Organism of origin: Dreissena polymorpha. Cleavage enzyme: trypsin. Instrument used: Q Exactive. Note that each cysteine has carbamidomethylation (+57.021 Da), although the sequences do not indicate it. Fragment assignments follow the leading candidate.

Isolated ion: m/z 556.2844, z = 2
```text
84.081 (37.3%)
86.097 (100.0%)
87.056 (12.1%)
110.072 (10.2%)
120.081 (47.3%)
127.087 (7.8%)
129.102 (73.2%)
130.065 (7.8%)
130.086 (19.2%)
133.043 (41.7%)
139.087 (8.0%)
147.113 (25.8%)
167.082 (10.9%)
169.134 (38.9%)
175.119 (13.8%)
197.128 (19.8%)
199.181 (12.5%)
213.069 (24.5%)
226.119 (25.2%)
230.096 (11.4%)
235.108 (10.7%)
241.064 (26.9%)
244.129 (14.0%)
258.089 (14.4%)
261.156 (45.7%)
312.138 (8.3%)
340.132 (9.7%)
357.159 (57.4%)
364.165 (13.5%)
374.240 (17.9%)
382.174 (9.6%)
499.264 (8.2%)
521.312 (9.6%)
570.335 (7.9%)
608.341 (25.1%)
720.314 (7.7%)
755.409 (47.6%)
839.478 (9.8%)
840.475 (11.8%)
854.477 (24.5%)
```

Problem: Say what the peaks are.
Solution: 147.113 (y1 +K) | 261.156 (y2 +N) | 374.240 (y3 +L) | 521.312 (y4 +F) | 608.341 (y5 +S) | 755.409 (y6 +F) | 854.477 (y7 +V) | 258.089 (b2 +CP) | 357.159 (b3 +V) | 129.102 (y1-H2O) | 130.086 (y1-NH3) | 244.129 (y2-NH3) | 720.314 (b6-H2O) | 133.043 (a1) | 230.096 (a2) | 169.134 (int PV-CO) | 197.128 (int PV) | 235.108 (int FS) | 364.165 (int FSF-H2O) | 382.174 (int FSF) | 84.081 (imm(K-NH3)) | 86.097 (imm(L/I)) | 87.056 (imm(N)) | 120.081 (imm(F))

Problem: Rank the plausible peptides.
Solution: CPVFSFLNK
Estimated probability: 0.99

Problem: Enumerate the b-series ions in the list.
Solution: b2 and b3.

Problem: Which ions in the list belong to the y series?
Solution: y1, y2, y3, y4, y5, y6 and y7.

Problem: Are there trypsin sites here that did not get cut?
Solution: Zero.